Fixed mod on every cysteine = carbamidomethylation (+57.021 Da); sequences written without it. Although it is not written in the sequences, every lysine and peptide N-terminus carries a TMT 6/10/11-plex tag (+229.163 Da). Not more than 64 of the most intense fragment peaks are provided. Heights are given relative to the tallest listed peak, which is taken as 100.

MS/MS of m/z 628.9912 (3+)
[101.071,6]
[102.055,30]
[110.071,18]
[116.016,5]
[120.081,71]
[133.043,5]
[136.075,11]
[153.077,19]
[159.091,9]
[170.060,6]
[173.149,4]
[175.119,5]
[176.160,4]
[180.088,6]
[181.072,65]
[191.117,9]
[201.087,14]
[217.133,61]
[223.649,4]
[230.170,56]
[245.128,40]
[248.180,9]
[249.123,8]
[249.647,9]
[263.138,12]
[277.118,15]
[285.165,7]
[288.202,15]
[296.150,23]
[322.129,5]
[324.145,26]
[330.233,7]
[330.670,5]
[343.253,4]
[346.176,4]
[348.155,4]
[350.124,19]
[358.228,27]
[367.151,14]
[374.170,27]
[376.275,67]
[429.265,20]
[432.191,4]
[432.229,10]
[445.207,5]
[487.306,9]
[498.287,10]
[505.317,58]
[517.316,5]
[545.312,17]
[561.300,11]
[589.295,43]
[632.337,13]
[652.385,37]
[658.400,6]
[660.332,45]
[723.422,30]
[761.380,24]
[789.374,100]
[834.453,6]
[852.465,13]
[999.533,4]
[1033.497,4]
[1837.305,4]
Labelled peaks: 376.275 is y_1+, 505.317 is y_2+, 652.385 is y_3+, 723.422 is y_4+, 852.465 is y_5+, 999.533 is y_6+, 358.228 is b_1+, 429.265 is b_2+, 589.295 is b_3+, 660.332 is b_4+, 789.374 is b_5+, 1033.497 is b_7+, 487.306 is y_2-H2O+, 834.453 is y_5-H2O+, 330.233 is a_1+, 561.300 is a_3+, 632.337 is a_4+, 761.380 is a_5+, 201.087 is AE internal, 217.133 is PF-CO internal, 245.128 is PF internal, 249.123 is FE-CO internal, 277.118 is FE internal, 348.155 is FEA internal, 374.170 is EPF internal, 445.207 is AEPF internal, 101.071 is imm. Q, 102.055 is imm. E, 120.081 is imm. F, 133.043 is imm. C(cam), 230.170 is whole tag
Best candidate: QACAEPFEAFEK [99%]
Molecular formula: C79[13C]8H131N17[15N]2O25S
Calculated monoisotopic mass: 1883.9493 Da
Explained intensity: 70%
Bonds covered: 11 of 11
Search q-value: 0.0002
From protein: Coiled-coil-helix-coiled-coil-helix domain-containing protein 5 (Chchd5, Q9CQP3)
Observed mass: 1883.952 Da

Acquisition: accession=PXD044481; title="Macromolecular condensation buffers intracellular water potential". The specimen is from Mus musculus. Sample details: material: primary lung fibroblasts; tmt channels: control, hypoosmotic, hyperosmotic, low temperature, high temperature (duplicates) mixed in one run. The enzyme used for digestion was trypsin. Measured on Q Exactive (HCD).